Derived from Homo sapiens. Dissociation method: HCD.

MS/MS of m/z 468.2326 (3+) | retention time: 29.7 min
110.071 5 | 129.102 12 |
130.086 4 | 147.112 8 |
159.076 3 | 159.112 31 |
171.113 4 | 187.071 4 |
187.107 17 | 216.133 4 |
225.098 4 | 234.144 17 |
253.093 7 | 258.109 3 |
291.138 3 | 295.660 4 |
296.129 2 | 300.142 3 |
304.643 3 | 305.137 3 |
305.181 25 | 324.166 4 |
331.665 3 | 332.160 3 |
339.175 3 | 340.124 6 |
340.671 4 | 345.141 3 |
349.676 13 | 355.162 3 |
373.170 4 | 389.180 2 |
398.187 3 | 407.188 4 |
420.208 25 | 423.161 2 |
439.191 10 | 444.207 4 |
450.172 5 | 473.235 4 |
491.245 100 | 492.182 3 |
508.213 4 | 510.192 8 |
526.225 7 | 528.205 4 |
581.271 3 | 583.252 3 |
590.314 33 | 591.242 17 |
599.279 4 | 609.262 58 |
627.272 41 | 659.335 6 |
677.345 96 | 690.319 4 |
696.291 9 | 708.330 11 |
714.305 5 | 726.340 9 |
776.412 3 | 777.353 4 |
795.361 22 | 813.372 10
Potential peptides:
1. VSHDSTVSVADASK - almost certain, 99%
Chemical formula: C57H95N17O24
Mass error: +1.7 ppm
Explained intensity: 85%
Bond coverage: 12 of 13
Source protein: Actin-related protein 2/3 complex subunit 1A (ARPC1A, Q92747)
Protein positions: 222-235
Species: Homo sapiens
Precursor neutral mass: 1401.676 Da
Fragment ions: y1 (147.112) | y2 (234.144) | y3 (305.181) | y4 (420.208) | y5 (491.245) | y6 (590.314) | y6++ (295.660) | y7 (677.345) | y7++ (339.175) | y8 (776.412) | b2 (187.107) | b3 (324.166) | b4 (439.191) | b5 (526.225) | b6 (627.272) | b7 (726.340) | b8 (813.372) | b8++ (407.188) | y1-H2O (129.102) | y1-NH3 (130.086) | y2-H2O (216.133) | y5-H2O (473.235) | y7-H2O (659.335) | b5-H2O (508.213) | b6-H2O (609.262) | b6-H2O++ (305.137) | b7-H2O (708.330) | b8-H2O (795.361) | b8-H2O++ (398.187) | a2 (159.112) | a6 (599.279) | internal AS (159.076) | internal VA (171.113) | internal AD (187.071) | internal SH (225.098) | internal HD (253.093) | internal ADA (258.109) | internal SHD (340.124) | internal ADAS (345.141) | internal SVAD (373.170) | Imm-H (110.071)